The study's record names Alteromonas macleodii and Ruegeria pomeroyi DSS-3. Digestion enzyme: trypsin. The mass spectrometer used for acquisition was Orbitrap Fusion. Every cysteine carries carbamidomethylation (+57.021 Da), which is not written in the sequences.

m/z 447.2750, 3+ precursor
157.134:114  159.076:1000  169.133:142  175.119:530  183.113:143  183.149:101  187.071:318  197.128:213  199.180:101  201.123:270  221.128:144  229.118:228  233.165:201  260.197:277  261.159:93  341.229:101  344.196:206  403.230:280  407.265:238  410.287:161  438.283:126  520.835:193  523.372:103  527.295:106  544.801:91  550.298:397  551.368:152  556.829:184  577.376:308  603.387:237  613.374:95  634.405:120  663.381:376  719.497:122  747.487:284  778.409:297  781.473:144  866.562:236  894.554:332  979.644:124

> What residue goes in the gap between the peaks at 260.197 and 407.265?
Peak-to-peak difference 147.068; matches phenylalanine (F), residue mass 147.068.

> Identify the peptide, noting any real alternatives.
DALARPIPVFLK - almost certain

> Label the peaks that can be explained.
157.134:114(unknown)  159.076:1000(a2)  169.133:142(unknown)  175.119:530(unknown)  183.113:143(unknown)  183.149:101(unknown)  187.071:318(b2)  197.128:213(unknown)  199.180:101(unknown)  201.123:270(unknown)  221.128:144(unknown)  229.118:228(unknown)  233.165:201(unknown)  260.197:277(y2)  261.159:93(unknown)  341.229:101(int. LAR)  344.196:206(int. PVF)  403.230:280(unknown)  407.265:238(y3)  410.287:161(unknown)  438.283:126(int. LARP)  520.835:193(y9++)  523.372:103(unknown)  527.295:106(b5)  544.801:91(unknown)  550.298:397(unknown)  551.368:152(unknown)  556.829:184(unknown)  577.376:308(y10++)  603.387:237(y5)  613.374:95(unknown)  634.405:120(unknown)  663.381:376(unknown)  719.497:122(unknown)  747.487:284(unknown)  778.409:297(unknown)  781.473:144(unknown)  866.562:236(unknown)  894.554:332(unknown)  979.644:124(unknown)
Further peaks fit a co-eluting peptide: LDLFIDR, charge 2, m/z 446.25; its peaks: y1 175.12, b2 229.12, y3 403.23, y4 550.30, y5 663.38, y6 778.41